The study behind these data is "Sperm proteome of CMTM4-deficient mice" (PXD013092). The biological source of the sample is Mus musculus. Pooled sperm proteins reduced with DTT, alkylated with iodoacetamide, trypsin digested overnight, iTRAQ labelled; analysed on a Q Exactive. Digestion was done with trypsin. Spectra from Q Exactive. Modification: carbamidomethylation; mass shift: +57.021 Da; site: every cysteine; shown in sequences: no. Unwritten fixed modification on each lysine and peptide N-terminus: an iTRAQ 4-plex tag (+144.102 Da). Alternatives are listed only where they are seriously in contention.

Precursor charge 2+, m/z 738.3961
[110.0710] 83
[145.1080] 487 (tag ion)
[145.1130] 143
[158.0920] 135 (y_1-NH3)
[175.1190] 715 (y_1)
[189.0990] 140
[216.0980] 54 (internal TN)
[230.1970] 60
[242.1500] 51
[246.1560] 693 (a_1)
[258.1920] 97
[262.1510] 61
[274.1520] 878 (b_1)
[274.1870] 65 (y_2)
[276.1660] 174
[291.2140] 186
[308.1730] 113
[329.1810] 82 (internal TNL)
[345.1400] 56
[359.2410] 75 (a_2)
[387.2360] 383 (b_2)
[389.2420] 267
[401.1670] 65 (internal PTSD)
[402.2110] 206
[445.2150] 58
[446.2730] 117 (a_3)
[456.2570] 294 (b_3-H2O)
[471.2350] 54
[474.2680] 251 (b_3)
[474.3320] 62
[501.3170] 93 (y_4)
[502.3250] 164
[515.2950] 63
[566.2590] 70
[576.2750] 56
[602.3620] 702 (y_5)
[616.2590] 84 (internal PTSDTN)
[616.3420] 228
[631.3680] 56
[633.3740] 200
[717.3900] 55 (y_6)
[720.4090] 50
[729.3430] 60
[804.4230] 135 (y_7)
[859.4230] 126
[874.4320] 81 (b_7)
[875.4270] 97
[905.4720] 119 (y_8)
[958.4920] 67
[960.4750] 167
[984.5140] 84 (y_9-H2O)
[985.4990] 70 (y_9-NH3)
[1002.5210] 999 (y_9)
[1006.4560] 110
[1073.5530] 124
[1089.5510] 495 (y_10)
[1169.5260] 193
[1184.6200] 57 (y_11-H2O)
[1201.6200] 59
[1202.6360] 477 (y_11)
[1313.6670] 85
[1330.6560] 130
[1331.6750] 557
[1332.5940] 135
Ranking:
  ELSPTSDTNLVR, probability 99%
Modified residues: only the fixed ones
Formula: C59[13C]3H106N17[15N]O23
Calculated mass: 1474.7749 Da
Intensity explained: 63%
Bond coverage: 10 of 11
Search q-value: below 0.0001
Organism: Mus musculus
Observed mass: 1474.778 Da
Stretches of unproven order: N9-L10